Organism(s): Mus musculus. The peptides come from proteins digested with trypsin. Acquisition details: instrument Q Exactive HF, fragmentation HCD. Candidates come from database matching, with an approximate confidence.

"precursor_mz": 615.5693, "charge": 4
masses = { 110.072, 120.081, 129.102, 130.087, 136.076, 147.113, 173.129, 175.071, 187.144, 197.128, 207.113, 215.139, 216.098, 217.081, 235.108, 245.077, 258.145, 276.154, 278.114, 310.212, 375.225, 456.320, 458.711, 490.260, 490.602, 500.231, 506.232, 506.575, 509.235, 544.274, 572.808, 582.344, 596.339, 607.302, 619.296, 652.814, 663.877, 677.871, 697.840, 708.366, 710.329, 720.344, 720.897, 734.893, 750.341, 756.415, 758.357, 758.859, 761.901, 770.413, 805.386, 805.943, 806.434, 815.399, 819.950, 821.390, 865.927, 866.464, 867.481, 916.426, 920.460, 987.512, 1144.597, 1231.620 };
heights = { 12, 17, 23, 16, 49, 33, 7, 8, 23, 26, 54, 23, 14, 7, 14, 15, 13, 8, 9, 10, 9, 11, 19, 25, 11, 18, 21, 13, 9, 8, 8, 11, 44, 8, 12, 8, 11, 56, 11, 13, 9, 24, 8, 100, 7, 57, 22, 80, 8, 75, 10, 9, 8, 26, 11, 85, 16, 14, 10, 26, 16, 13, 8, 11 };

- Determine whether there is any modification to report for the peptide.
  No modifications to list.

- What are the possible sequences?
  GHRSVGGIRASLYNAVTTEDVEK
Confidence in the match: very likely
Alternative assignments: none found

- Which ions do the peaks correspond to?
  - imm H, 110.072
- y1-H2O, 129.102
- y1-NH3, 130.087
- imm Y, 136.076
- y1, 147.113
- internal-ED-CO, 217.081
- internal-ED, 245.077
- y2-H2O, 258.145
- y2, 276.154
- internal-YN, 278.114
- y3, 375.225
- y10-H2O^2, 544.274
- b12^2, 596.339
- y5, 619.296
- b13^2, 677.871
- y6, 720.344
- b14^2, 734.893
- b15-NH3^2, 761.901
- b15^2, 770.413
- b16^2, 819.950
- y7, 821.390
- y8, 920.460

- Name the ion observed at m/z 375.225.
  The peak at m/z 375.225 is assigned to y3, which represents the last 3 residues (VEK), charge 1+.

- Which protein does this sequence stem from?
  Phosphoserine aminotransferase (Psat1, Q99K85), residues 334 to 356.

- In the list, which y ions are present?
  y1, y2, y3, y5, y6, y7 and y8.

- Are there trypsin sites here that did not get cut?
  2 left uncut: after R3 and R9.